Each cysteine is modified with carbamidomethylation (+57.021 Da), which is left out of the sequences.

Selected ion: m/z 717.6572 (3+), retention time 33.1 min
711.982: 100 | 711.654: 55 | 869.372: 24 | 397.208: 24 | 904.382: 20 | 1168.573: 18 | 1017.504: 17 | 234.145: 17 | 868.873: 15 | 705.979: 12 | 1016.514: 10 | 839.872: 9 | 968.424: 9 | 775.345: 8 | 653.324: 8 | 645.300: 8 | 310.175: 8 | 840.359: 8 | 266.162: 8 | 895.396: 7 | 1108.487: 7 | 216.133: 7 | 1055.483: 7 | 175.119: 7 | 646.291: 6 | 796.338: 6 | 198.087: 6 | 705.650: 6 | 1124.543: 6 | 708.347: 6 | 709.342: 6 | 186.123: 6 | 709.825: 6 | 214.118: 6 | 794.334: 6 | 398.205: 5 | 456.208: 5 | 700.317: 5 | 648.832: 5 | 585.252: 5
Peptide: QSKEEMEYVERTEDYSK
Conf.: 99%
Modifications: none
Chemical formula: C90H139N23O36S
Monoisotopic mass: 2149.9474 Da
Precursor mass error: +1.1 ppm
Intensity explained: 65%
Bond coverage: 8 of 16
Measured neutral mass: 2149.950 Da
Order not shown by the fragments: Q1-S2, Y8-D14, S16-K17
What each peak is: 711.982 parent-NH3+++, 711.654 parent-H2O+++, 869.372 b_14-NH3++, 397.208 y_3, 904.382 y_14++, 234.145 y_2, 868.873 b_14-H2O++, 839.872 y_13++, 968.424 y_15++, 775.345 y_12++, 645.300 y_10++, 895.396 y_14-H2O++, 216.133 y_2-H2O, 198.087 b_2-H2O, 709.825 y_11++, 456.208 b_4-NH3, 585.252 b_5-NH3

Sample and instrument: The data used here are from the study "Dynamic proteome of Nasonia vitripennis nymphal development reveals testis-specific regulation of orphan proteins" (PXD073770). The sample under study is from Nasonia vitripennis. Proteins were cut into peptides with trypsin. Measured on Q Exactive HF.